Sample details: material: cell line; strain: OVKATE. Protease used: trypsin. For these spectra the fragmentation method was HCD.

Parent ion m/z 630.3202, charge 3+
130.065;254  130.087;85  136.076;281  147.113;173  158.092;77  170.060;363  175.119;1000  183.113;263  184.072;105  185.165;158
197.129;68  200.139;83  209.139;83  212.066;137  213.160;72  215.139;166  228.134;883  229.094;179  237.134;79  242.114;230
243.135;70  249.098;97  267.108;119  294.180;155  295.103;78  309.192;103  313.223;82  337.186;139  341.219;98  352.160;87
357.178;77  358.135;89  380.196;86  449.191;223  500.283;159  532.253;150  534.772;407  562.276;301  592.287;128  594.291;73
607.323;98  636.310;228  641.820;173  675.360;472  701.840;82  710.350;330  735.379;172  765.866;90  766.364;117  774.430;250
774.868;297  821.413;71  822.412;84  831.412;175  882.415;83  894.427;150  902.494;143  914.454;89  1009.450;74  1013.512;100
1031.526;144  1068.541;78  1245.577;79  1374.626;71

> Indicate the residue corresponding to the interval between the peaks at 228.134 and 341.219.
The gap comes to 113.085. The residue that fits is leucine or isoleucine (L/I), residue mass 113.084.

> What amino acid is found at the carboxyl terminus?
Arginine, written R.

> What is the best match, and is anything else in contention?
{"GAVIEHVDHSGMRPLDR": "99%"}

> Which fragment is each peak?
| m/z | ion |
|---|---|
| 158.092 | y1-NH3 |
| 175.119 | y1 |
| 185.165 | internal VI-CO |
| 200.139 | a3 |
| 209.139 | internal HV-CO |
| 213.160 | internal VI |
| 215.139 | internal IE-CO |
| 228.134 | b3 |
| 237.134 | internal HV |
| 243.135 | internal IE |
| 249.098 | internal EH-H2O |
| 267.108 | internal EH |
| 313.223 | a4 |
| 341.219 | b4 |
| 352.160 | internal HVD |
| 380.196 | internal IEH |
| 500.283 | y4 |
| 534.772 | y9²⁺ |
| 592.287 | y10²⁺ |
| 607.323 | b6 |
| 641.820 | y11²⁺ |
| 701.840 | y12-NH3²⁺ |
| 710.350 | y12²⁺ |
| 765.866 | y13-H2O²⁺ |
| 766.364 | y13-NH3²⁺ |
| 774.868 | y13²⁺ |
| 821.413 | b8 |
| 822.412 | y14-H2O²⁺ |
| 831.412 | y14²⁺ |
| 914.454 | y8-NH3 |
| 1068.541 | y9 |